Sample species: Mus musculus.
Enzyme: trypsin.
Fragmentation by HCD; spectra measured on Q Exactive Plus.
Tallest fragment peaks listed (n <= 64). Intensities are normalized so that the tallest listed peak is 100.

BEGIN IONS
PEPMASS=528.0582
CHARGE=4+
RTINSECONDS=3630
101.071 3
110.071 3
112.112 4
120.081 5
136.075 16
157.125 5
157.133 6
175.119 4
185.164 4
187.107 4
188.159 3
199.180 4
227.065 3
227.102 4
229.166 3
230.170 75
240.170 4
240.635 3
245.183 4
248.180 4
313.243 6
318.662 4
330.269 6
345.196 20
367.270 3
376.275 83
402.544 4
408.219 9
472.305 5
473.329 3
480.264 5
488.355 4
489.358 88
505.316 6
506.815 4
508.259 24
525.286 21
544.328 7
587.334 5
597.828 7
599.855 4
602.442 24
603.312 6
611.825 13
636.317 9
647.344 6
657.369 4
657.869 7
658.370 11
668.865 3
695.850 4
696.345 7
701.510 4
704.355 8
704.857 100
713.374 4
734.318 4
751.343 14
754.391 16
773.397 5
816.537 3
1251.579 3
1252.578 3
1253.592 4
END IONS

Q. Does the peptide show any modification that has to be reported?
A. Yes. On the peptide: a TMT 6/10/11-plex tag on the N-terminus, a TMT 6/10/11-plex tag on K6 and a TMT 6/10/11-plex tag on K12.

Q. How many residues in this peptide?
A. 12 residues long.

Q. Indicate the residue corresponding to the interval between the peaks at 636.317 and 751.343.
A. The distance between the peaks is 115.026, which fits the residue mass of aspartate (D), 115.027.

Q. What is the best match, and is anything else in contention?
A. (tmt)-DYQDNK(tmt)ADVILK(tmt)
Certainty: firm
Could also be: n/a

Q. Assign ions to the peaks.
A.
  101.071 immonium Q
  136.075 immonium Y
  230.170 cleaved tag
  245.183 y2 2+
  345.196 b1
  376.275 y1
  472.305 NK(tmt) internal
  480.264 a2
  489.358 y2
  508.259 b2
  544.328 K(tmt)AD internal
  587.334 DNK(tmt) internal
  602.442 y3
  603.312 b6-NH3 2+
  611.825 b6 2+
  636.317 b3
  647.344 b7 2+
  658.370 DNK(tmt)A internal
  695.850 b8-H2O 2+
  696.345 b8-NH3 2+
  701.510 y4
  704.857 b8 2+
  734.318 b4-NH3
  751.343 b4
  754.391 b9 2+
  816.537 y5

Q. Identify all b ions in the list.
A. b1, b2, b3, b4, b6, b7, b8 and b9.

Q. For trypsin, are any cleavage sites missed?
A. Total missed: 1 (after K6).

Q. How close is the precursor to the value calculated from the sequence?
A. The theoretical value, m/z 528.0594, yields a relative error of -2.3 ppm.